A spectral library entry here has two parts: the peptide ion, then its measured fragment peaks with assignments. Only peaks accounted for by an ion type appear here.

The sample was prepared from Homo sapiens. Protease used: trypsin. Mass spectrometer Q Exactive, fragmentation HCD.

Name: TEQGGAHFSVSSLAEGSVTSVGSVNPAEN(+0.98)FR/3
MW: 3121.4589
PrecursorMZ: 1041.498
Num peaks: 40
101.071 6 immonium Q
120.081 7 immonium F
175.118 12 y1
201.086 7 internal-AE
201.123 3 internal-SL
203.102 3 a2
258.108 5 internal-EQ
270.143 6 internal-SSL-H2O
288.152 2 internal-SSL
322.186 100 y2
345.176 3 internal-GSVT
437.213 13 y3
566.254 2 y4
637.302 2 y5
642.305 2 b13-H2O^2+
686.818 2 b14^2+
687.326 3 b14^2+ 13C
734.346 20 y6
742.848 2 b15-NH3^2+
751.352 6 b15^2+
814.365 10 b17-H2O^2+
823.360 4 b17^2+
828.354 3 b8
848.386 24 y7
864.390 2 b18-NH3^2+
915.396 3 b9
947.444 5 y8
996.451 5 b10-H2O
1014.462 6 b10
1034.484 7 y9
1091.509 40 y10
1170.500 5 b12-H2O
1188.527 2 b12
1190.569 9 y11
1277.597 6 y12
1284.591 2 b13-NH3
1301.598 5 b13
1372.630 6 b14
1378.663 10 y13
1501.666 6 b15
Chance of being right: 99%